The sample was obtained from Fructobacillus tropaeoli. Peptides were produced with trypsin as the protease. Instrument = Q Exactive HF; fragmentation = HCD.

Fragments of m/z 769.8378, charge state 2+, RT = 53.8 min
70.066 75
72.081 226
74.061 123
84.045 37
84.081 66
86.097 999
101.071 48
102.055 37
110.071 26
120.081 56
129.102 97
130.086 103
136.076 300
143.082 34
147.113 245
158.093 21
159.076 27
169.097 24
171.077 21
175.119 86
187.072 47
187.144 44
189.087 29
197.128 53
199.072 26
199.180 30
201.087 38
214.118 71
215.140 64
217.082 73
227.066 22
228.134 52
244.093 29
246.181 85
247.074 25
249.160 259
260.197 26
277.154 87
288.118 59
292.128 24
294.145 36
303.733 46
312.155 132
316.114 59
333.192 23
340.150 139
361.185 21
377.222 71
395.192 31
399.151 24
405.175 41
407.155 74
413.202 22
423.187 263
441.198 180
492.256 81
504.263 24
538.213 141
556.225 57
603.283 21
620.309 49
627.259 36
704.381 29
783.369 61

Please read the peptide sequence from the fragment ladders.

Precursor m/z = 769.8378, charge = 2+, neutral mass = 1537.661 Da.

y series read C-terminus first; origin at water plus a proton (19.018):
y1 147.113: +128.095 = K
y2 246.181: +99.068 = V
y3 377.222: +131.041 = M
y5 620.309: +243.087 = maybe D + Q, or E + N, or G + W; order not shown
y6 783.369: +163.060 = Y
Difference between MH+ and the last y ion: 755.30 = residues not identified by this step

b ladder, read from the N-terminal end, beginning with a proton (1.007):
b(n) 227.066: +226.059 = residues not identified by this step
b(n) 340.150: +113.084 = L/I
b(n) 441.198: +101.048 = T
b(n) 556.225: +115.027 = D
b(n) 627.259: +71.034 = A

Between the cleavages of b 627.259 and y 783.369, by the precursor mass: 129.05 = E

That gives [226.059]LTDAEY[243.087]MVK; these steps do not settle the rest. I and L are not distinguished.

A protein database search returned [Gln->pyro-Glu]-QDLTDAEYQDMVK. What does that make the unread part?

- [Gln->pyro-Glu]-QD: calculated 226.059, observed 226.059
- QD: calculated 243.086, observed 243.087
Peptide mass: 1537.661 Da (calculated).

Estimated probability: 0.99
Fragment ions:
72.081: imm(V)
74.061: imm(T)
84.045: a1
84.081: imm(K-NH3)
86.097: imm(L/I)
101.071: imm(Q)
102.055: imm(E)
129.102: y1-H2O
130.086: y1-NH3
136.076: imm(Y)
147.113: y1
159.076: DA-CO internal
187.072: DA internal
187.144: LT-CO internal
189.087: TD-CO internal
197.128: LT-H2O internal
199.072: a2
201.087: AE internal
215.140: LT internal
217.082: TD internal
227.066: b2
244.093: QD internal
246.181: y2
247.074: DM internal
288.118: TDA internal
292.128: YQ internal
312.155: a3
316.114: DAE internal
340.150: b3
377.222: y3
407.155: YQD internal
413.202: a4
423.187: b4-H2O
441.198: b4
538.213: b5-H2O
556.225: b5
603.283: y5-NH3
620.309: y5
627.259: b6
783.369: y6